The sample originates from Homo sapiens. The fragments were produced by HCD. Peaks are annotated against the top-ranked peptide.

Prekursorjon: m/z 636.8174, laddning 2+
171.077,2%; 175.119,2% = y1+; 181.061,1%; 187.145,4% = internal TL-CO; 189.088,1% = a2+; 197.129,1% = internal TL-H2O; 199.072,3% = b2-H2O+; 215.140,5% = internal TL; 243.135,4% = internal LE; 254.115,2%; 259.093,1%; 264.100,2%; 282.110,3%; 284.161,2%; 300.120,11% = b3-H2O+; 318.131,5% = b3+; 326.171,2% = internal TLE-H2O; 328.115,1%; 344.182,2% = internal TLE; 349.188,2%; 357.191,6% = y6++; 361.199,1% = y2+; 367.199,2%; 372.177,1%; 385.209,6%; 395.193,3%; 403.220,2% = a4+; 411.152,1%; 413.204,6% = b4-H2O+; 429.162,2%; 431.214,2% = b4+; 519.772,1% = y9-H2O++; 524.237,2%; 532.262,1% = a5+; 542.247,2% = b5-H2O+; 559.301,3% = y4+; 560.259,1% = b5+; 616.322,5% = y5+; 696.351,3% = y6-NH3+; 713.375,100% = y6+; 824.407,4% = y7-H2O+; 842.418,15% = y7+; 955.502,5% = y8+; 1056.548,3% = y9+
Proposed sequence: Q[Deamidated]STLEPGPTWR, 0.99
PTMs: deamidation on Q1; Molecular formula: C56H85N15O19; Calculated mass: 1271.6146 Da; Precursor error: +4.4 ppm; Cleavages seen: 8 of 10; From protein: Transmembrane protein 184B (TMEM184B, Q9Y519); Residues: 367-377; Organism: Homo sapiens; Observed mass: 1271.620 Da; Stretches of unproven order: Q1-S2, P8-T9